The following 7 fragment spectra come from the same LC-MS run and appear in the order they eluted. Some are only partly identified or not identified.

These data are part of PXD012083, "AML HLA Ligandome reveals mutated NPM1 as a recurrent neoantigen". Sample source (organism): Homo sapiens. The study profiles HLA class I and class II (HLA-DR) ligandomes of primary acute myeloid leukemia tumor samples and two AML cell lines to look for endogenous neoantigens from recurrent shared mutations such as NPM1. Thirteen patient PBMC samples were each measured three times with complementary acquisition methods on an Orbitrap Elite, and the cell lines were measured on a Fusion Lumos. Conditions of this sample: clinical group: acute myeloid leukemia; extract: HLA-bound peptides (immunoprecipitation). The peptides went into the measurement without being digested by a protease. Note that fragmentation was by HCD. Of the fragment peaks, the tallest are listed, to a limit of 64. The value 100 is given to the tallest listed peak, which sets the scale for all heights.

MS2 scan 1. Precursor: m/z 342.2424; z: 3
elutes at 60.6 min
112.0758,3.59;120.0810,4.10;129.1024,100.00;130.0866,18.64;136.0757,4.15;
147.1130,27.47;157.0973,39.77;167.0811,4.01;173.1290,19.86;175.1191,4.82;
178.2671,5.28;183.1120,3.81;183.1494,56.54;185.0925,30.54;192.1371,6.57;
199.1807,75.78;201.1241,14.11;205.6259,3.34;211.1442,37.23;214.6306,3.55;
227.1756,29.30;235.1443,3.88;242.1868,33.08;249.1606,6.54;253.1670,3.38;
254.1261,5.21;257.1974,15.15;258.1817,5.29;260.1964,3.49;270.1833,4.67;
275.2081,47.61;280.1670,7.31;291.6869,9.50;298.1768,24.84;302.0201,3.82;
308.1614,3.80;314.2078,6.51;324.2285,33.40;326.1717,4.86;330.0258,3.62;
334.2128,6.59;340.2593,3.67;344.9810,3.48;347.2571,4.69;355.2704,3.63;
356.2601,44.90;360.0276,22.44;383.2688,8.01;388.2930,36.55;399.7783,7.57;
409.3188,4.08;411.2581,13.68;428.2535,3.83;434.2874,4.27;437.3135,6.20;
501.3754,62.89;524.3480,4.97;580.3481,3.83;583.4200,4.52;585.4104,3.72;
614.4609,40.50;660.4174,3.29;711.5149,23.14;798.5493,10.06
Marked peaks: 147.1130 = y_1 +K, 275.2081 = y_2 +K, 388.2930 = y_3 +L, 501.3754 = y_4 +I, 614.4609 = y_5 +I, 711.5149 = y_6 +P, 356.2601 = y_6²⁺, 798.5493 = y_7 +S, 399.7783 = y_7²⁺, 227.1756 = b_2 +LI, 314.2078 = b_3 +S, 411.2581 = b_4 +P, 524.3480 = b_5 +I, 129.1024 = y_1-H2O, 130.0866 = y_1-NH3, 257.1974 = y_2-H2O, 258.1817 = y_2-NH3, 199.1807 = a_2, 383.2688 = a_4, 157.0973 = internal SP-CO, 167.0811 = internal SP-H2O, 173.1290 = internal IS-CO, 183.1120 = internal IS-H2O, 183.1494 = internal PI-CO, 185.0925 = internal SP, 201.1241 = internal IS, 211.1442 = internal PI, 242.1868 = internal LK, 280.1670 = internal ISP-H2O, 298.1768 = internal ISP, 324.2285 = internal PII, 340.2593 = internal IIL, 355.2704 = internal ILK, 437.3135 = internal PIIL
Proposed peptides:
1. LISPIILKK (secure, 99%)

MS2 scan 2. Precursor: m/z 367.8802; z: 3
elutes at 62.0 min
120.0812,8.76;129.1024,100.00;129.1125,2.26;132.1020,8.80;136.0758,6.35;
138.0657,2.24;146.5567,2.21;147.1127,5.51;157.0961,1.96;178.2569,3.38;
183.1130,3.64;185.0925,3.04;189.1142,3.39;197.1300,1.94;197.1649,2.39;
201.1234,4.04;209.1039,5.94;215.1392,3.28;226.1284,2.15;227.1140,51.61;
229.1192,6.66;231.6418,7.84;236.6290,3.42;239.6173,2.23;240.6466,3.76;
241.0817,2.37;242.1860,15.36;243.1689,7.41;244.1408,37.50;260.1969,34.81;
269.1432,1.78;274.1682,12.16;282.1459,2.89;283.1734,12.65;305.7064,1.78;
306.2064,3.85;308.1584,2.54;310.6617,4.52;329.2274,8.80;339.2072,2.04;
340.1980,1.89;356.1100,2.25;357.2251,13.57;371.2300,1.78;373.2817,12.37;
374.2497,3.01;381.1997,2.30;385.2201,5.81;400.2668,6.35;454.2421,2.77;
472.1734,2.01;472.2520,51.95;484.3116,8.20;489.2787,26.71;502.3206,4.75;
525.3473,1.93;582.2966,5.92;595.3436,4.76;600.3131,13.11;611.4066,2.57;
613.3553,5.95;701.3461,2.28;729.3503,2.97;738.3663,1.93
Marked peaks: 132.1020 = y_1 +L, 260.1969 = y_2 +K, 373.2817 = y_3 +L, 502.3206 = y_4 +E, 244.1408 = b_2 +SR, 357.2251 = b_3 +L, 472.2520 = b_4 +D, 236.6290 = b_4²⁺, 600.3131 = b_5 +Q, 729.3503 = b_6 +E, 242.1860 = y_2-H2O, 243.1689 = y_2-NH3, 484.3116 = y_4-H2O, 613.3553 = y_5-NH3, 226.1284 = b_2-H2O, 227.1140 = b_2-NH3, 340.1980 = b_3-NH3, 454.2421 = b_4-H2O, 582.2966 = b_5-H2O, 329.2274 = a_3, 201.1234 = internal LD-CO, 229.1192 = internal LD, 371.2300 = internal ELK, 385.2201 = internal RLD, 129.1125 = imm. R
Proposed peptides:
1. SRLDQELKL (secure, 99%)

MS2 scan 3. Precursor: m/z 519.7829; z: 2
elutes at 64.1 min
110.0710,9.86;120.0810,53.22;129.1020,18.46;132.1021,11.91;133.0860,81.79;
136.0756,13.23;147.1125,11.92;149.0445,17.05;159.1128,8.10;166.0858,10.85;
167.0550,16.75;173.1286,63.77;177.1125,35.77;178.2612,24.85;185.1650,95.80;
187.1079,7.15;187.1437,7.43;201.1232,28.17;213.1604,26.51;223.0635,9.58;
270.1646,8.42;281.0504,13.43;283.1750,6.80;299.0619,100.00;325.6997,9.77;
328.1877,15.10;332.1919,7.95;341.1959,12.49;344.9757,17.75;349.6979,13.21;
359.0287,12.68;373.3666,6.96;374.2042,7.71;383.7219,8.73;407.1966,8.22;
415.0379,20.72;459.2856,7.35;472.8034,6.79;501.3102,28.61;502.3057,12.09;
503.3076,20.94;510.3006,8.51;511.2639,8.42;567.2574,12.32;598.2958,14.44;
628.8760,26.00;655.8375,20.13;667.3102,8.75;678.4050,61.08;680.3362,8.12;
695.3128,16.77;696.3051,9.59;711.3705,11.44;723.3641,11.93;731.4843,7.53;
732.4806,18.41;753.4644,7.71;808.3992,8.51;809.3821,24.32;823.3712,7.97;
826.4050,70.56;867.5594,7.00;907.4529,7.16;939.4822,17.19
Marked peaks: 132.1021 = y_1 +L, 374.2042 = y_3 +NQ, 511.2639 = y_4 +H, 598.2958 = y_5 +S, 826.4050 = y_7 +DL, 939.4822 = y_8 +L, 213.1604 = b_2 +VL, 328.1877 = b_3 +D, 808.3992 = y_7-H2O, 809.3821 = y_7-NH3, 185.1650 = a_2, 110.0710 = imm. H
Proposed peptides:
1. VLDLSHNQL (secure, 99%)

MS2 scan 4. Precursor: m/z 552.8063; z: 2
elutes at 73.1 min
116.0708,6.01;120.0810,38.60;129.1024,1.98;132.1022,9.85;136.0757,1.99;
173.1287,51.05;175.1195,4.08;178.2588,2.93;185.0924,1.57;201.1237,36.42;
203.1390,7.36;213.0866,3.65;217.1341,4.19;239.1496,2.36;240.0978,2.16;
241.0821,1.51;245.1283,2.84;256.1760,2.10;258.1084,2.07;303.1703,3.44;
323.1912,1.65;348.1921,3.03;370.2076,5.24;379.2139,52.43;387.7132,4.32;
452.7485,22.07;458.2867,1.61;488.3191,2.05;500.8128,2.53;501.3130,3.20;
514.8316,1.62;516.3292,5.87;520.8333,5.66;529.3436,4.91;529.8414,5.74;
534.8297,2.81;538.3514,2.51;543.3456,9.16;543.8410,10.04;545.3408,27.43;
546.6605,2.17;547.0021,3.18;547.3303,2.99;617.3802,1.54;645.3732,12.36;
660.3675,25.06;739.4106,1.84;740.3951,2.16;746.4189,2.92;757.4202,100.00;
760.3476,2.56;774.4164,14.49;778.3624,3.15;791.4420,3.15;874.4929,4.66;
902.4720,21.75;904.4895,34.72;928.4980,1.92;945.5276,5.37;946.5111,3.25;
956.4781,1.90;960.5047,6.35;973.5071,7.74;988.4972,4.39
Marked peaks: 175.1195 = y_1 +R, 488.3191 = y_4 +TIV, 545.3408 = y_5 +G, 660.3675 = y_6 +D, 757.4202 = y_7 +P, 379.2139 = y_7²⁺, 904.4895 = y_8 +F, 452.7485 = y_8²⁺, 201.1237 = b_2 +SI, 348.1921 = b_3 +F, 256.1760 = y_2-H2O, 739.4106 = y_7-H2O, 740.3951 = y_7-NH3, 370.2076 = y_7-H2O²⁺, 173.1287 = a_2, 185.0924 = internal PD-CO, 213.0866 = internal PD, 217.1341 = internal FP-CO, 245.1283 = internal FP, 120.0810 = imm. F
Proposed peptides:
1. SIFPDGTIVR (secure, 99%)

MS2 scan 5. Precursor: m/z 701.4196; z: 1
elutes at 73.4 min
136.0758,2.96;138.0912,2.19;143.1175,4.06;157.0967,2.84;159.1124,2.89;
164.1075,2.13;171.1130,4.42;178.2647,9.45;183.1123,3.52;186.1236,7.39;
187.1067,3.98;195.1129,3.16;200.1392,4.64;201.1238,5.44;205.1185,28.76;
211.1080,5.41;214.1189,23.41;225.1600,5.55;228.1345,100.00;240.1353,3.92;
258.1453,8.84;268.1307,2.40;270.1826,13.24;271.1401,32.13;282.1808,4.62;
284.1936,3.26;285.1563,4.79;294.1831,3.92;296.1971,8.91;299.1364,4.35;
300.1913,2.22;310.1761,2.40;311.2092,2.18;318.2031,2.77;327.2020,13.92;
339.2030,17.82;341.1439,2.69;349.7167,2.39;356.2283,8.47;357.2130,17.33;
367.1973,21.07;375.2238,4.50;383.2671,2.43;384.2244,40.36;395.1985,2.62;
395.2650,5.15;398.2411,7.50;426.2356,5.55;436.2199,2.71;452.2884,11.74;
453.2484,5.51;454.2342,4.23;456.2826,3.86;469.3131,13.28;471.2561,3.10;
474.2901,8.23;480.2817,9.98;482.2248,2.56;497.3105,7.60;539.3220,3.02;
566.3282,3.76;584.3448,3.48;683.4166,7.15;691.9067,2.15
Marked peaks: 205.1185 = y_2 +SV, 318.2031 = y_3 +I, 375.2238 = y_4 +G, 474.2901 = y_5 +V, 228.1345 = b_2 +NI, 327.2020 = b_3 +V, 384.2244 = b_4 +G, 497.3105 = b_5 +I, 584.3448 = b_6 +S, 187.1067 = y_2-H2O, 300.1913 = y_3-H2O, 357.2130 = y_4-H2O, 456.2826 = y_5-H2O, 367.1973 = b_4-NH3, 480.2817 = b_5-NH3, 566.3282 = b_6-H2O, 200.1392 = a_2, 356.2283 = a_4, 469.3131 = a_5, 143.1175 = internal GI-CO, 157.0967 = internal VG, 171.1130 = internal GI, 183.1123 = internal IS-H2O, 201.1238 = internal IS, 240.1353 = internal GIS-H2O, 258.1453 = internal GIS, 270.1826 = internal IVG, 383.2671 = internal IVGI
Proposed peptides:
1. NIVGISV (uncertain, 45%)
2. INVGLSV (outside chance, 35%)

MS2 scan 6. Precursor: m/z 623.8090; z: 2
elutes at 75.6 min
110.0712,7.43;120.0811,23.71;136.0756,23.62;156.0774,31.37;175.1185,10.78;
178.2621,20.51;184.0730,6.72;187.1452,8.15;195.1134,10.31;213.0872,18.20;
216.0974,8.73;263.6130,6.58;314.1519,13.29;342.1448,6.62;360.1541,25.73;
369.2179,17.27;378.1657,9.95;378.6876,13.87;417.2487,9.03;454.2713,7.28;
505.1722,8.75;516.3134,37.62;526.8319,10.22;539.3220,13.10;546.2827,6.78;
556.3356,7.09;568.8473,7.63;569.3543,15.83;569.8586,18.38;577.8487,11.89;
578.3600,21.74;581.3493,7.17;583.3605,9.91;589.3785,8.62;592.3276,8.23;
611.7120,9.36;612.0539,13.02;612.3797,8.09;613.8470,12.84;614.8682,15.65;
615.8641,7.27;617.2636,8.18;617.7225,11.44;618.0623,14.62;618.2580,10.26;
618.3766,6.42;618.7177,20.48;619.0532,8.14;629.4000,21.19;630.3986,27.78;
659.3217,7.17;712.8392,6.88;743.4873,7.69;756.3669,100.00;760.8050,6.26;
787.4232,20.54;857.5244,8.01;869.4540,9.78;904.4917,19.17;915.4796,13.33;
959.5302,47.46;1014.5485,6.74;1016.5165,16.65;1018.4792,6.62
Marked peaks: 175.1185 = y_1 +R, 659.3217 = y_5, 756.3669 = y_6 +P, 378.6876 = y_6²⁺, 869.4540 = y_7 +L, 1016.5165 = y_8 +F, 378.1657 = b_3 +ETF, 213.0872 = b_2-H2O, 360.1541 = b_3-H2O, 120.0811 = imm. F, 136.0756 = imm. Y
Proposed peptides:
1. ETFLPYYTGR (secure, 99%)

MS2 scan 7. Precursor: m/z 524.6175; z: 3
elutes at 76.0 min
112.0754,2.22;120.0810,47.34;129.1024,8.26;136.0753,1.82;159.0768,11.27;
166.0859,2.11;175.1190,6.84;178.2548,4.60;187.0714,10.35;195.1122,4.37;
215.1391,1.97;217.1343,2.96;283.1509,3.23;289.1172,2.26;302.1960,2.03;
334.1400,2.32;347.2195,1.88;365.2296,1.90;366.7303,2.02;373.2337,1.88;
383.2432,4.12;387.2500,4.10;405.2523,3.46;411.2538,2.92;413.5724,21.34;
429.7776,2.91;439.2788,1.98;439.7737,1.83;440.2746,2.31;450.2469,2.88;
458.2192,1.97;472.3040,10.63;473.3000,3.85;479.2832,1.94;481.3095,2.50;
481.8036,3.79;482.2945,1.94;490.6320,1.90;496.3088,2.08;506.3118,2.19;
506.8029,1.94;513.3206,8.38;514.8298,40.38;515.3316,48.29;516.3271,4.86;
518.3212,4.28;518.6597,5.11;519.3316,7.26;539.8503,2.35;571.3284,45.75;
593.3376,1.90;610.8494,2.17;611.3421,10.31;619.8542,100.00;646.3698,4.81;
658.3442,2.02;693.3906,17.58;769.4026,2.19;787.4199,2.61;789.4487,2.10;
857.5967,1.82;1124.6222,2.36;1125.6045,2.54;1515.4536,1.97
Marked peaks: 175.1190 = y_1 +R, 450.2469 = y_3 +FQ, 646.3698 = y_5 +PV, 571.3284 = y_9²⁺, 619.8542 = y_10²⁺ +P, 413.5724 = y_10³⁺, 693.3906 = y_11²⁺ +F, 187.0714 = b_2 +DA, 334.1400 = b_3 +F, 1124.6222 = y_9-NH3, 610.8494 = y_10-H2O²⁺, 611.3421 = y_10-NH3²⁺, 159.0768 = a_2, 195.1122 = internal PP, 593.3376 = internal PPLRE, 120.0810 = imm. F
Proposed peptides:
1. DAFPPLREPVFQR (probable, 95%)